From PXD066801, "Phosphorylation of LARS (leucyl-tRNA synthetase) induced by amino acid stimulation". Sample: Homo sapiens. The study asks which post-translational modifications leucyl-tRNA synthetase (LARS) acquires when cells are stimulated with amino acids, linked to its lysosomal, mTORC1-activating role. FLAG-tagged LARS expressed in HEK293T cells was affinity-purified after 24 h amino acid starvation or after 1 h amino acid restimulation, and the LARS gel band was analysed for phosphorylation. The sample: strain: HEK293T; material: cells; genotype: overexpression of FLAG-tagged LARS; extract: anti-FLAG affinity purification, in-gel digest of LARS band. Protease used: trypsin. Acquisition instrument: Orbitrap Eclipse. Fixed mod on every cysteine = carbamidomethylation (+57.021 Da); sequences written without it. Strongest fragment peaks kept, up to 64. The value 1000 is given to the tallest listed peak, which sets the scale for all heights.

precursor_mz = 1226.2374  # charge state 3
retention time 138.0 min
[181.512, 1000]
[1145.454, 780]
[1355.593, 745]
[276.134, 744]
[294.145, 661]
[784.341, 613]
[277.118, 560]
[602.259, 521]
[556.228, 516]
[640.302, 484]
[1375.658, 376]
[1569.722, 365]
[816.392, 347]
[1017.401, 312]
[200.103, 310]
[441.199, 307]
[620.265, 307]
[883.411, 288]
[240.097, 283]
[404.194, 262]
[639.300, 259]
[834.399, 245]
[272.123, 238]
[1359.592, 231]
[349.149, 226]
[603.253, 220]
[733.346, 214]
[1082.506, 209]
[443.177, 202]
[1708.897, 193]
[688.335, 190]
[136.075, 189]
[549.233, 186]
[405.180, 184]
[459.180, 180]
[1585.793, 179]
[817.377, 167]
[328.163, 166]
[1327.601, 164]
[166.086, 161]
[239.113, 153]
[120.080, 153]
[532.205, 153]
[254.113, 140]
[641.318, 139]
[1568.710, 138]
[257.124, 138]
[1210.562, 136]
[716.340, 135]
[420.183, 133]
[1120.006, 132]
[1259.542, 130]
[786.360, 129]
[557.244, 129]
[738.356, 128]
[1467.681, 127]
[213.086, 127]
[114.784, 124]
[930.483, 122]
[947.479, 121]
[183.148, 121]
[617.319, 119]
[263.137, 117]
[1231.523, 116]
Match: EAAYNAITLPEEFHDFDQPLPDLDDIDVAQQF
ID confidence: fairly confident, 90%
Formula: C166H238N38O57
Calculated monoisotopic mass: 3675.6893 Da
Cleavages seen: 10 of 31
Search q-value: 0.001
Source protein: Double-strand-break repair protein rad21 homolog (RAD21, O60216)
Taxon: Homo sapiens
Order not fixed by the main ion series: E1-A3, Y4-N5, P10-Q18, P19-L20, P21-Q30
Explained peaks: 166.09 is y1, 294.15 is y2, 1375.66 is y12, 1585.79 is y14, 272.12 is b3, 549.23 is b5, 620.27 is b6, 733.35 is b7, 834.40 is b8, 947.48 is b9, 276.13 is y2-H2O, 277.12 is y2-NH3, 404.19 is y3-H2O, 405.18 is y3-NH3, 254.11 is b3-H2O, 532.21 is b5-NH3, 602.26 is b6-H2O, 603.25 is b6-NH3, 816.39 is b8-H2O, 817.38 is b8-NH3, 1568.71 is b14-H2O, 1569.72 is b14-NH3, 328.16 is int(AQQ), 349.15 is int(AYN), 441.20 is int(PDLD), 556.23 is int(PDLDD), 120.08 is immonium F, 136.08 is immonium Y